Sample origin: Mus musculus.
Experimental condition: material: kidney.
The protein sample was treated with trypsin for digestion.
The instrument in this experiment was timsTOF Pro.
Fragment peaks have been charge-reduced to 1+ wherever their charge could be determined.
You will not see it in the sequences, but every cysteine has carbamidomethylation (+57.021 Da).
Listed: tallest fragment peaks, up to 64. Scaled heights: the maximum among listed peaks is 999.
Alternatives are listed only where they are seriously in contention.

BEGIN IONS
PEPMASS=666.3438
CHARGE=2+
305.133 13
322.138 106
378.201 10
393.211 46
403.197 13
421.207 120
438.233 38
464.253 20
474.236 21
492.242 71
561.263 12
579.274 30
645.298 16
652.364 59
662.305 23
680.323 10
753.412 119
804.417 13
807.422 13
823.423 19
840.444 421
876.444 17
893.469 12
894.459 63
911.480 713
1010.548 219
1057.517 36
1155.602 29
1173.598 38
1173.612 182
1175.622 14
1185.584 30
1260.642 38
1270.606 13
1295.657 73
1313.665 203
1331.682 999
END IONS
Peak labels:
  438.233 y3 +YQK
  652.364 y4 +K[+86.0368]
  753.412 y5 +T
  840.444 y6 +S
  911.480 y7 +A
  1010.548 y8 +V
  1173.612 y9 +Y
  1260.642 y10 +S
  322.138 b3 +ASY
  421.207 b4 +V
  492.242 b5 +A
  579.274 b6 +S
  680.323 b7 +T
  894.459 b8 +K[+86.0368]
  1057.517 b9 +Y
  1185.584 b10 +Q
  823.423 y6-NH3
  893.469 y7-H2O
  1155.602 y9-H2O
  403.197 b4-H2O
  474.236 b5-H2O
  561.263 b6-H2O
  876.444 b8-H2O
  393.211 a4
  464.253 a5
  1331.682 precursor
  378.201 internal K[+86.0368]Y
Top hit: ASYVASTK[+86.0368]YQK
ID confidence: 0.90
Modifications: hydroxyisobutyrylation on K8; Molecular formula: C60H94N14O20; Monoisotopic mass: 1330.6769 Da; Precursor mass error: -2.9 ppm; Explained intensity: 89%; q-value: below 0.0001